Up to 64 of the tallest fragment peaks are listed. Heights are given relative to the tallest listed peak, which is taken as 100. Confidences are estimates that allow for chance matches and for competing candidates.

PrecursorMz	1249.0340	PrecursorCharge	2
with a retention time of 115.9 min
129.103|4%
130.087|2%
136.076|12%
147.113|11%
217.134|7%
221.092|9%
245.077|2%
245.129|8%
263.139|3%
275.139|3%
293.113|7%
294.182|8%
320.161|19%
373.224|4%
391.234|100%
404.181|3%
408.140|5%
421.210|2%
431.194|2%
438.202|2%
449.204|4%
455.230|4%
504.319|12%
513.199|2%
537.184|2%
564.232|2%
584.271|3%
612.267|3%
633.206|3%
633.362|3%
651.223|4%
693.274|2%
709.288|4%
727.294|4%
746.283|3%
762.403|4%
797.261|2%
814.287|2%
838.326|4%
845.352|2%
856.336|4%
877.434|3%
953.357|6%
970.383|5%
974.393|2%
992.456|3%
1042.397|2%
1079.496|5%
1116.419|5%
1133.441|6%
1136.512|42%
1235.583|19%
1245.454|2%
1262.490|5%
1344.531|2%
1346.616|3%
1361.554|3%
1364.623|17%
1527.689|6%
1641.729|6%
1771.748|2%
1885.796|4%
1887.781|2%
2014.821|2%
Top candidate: YGVYEDENYEVGSDDEEIPFK [0.98]
Mods: none; Molecular formula: C111H153N23O43; Monoisotopic mass: 2496.0493 Da; Precursor mass error: +1.7 ppm; Backbone bonds with an ion: 18 of 20; Species: Homo sapiens; Residues whose order the peaks leave open: Y1-G2, Y4-E5
Marked peaks:
391.234: y3
1136.512: y10
320.161: b3
1235.583: y11
1364.623: y12
136.076: immonium Y
504.319: y4
147.113: y1
221.092: b2
245.129: int(PF)
294.182: y2
293.113: int(YE)
217.134: int(PF-CO)
1527.689: y13
1641.729: y14
1133.441: b9
953.357: b8-NH3
970.383: b8
1262.490: b10
1079.496: y9
408.140: int(YED)
1116.419: b9-NH3
373.224: y3-H2O
856.336: b7
727.294: b6
1885.796: y16
449.204: int(GVYE)
762.403: y6
838.326: b7-H2O
709.288: b6-H2O
129.103: y1-H2O
1361.554: b11
877.434: y7
992.456: y8
612.267: b5
584.271: a5
1346.616: y12-H2O
633.362: y5
263.139: int(VY)
130.087: y1-NH3
1245.454: b10-NH3
245.077: int(ED)
1344.531: b11-NH3
537.184: int(YEDE)

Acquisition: Sample: Homo sapiens. The sample: strain: K562; material: cytoplasmic fraction; extract: total protein; method: nanoLC-MS/MS Q Exactive Plus, data-dependent. Enzyme used for proteolysis: trypsin. Spectra were acquired by HCD fragmentation.